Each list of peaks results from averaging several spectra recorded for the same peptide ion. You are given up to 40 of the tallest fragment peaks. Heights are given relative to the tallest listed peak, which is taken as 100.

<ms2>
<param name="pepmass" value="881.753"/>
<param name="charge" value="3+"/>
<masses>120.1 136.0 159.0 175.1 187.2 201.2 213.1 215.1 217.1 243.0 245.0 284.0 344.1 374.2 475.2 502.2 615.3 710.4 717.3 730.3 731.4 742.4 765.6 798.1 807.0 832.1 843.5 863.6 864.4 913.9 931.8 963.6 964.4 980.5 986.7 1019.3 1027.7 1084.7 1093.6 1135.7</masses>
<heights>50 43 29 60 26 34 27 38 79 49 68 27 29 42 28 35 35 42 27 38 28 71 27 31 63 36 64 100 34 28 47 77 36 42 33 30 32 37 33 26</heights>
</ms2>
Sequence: DEETN[+0.9840]QTVIEGM[+15.9949]GELHLDIIVDR
Probability correct: 60%
Competing matches: DEETNQ[+0.9840]TVIEGM[+15.9949]GELHLDIIVDR (confidence 40%)
What each peak is under the best match: y1 (175.1) | a2 (217.1) | b2 (245.0) | b3 (374.2) | b4 (475.2) | y4 (502.2) | y5 (615.3) | y6 (730.3) | y13 2+ (742.4) | y14 2+ (807.0) | b15 2+ (832.1) | y7 (843.5) | y15 2+ (863.6) | y17 2+ (963.6) | y8 (980.5) | y18 2+ (1027.7) | y19 2+ (1084.7) | y9 (1093.6) | y20 2+ (1135.7)

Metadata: organism=Zea mays. The peptide ions were fragmented by HCD. Fragment masses are of low resolution, good to about 0.5 m/z.